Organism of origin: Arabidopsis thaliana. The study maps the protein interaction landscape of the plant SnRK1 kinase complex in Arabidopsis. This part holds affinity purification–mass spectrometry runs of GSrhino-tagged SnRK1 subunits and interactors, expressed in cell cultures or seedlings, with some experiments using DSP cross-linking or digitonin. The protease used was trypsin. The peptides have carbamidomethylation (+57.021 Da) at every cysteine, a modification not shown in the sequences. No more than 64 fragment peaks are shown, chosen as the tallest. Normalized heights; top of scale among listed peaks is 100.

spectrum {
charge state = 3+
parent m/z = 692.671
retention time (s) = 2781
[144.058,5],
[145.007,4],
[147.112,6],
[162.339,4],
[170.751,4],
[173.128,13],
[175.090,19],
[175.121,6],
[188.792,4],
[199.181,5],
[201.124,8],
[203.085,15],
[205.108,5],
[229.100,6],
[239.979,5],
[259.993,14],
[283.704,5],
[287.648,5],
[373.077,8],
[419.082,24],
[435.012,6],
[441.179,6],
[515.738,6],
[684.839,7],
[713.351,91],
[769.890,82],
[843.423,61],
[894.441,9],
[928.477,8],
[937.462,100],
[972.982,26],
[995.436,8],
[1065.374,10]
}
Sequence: MASTFIGNSTSIQEMFRR
Reliability: 0.90
Mods: none | Formula: C88H142N26O28S2 | Theoretical neutral mass: 2074.9928 Da | Explained intensity: 74% | Bonds covered: 7 of 17 | Precursor neutral mass: 2074.991 Da
Peaks accounted for: 937.462 y(16)²⁺, 713.351 y(12)²⁺, 769.890 y(13)²⁺, 843.423 y(14)²⁺, 972.982 y(17)²⁺, 175.090 a(2), 203.085 b(2), 173.128 int. SI-CO, 201.124 int. SI, 684.839 y(11)²⁺, 175.121 y(1)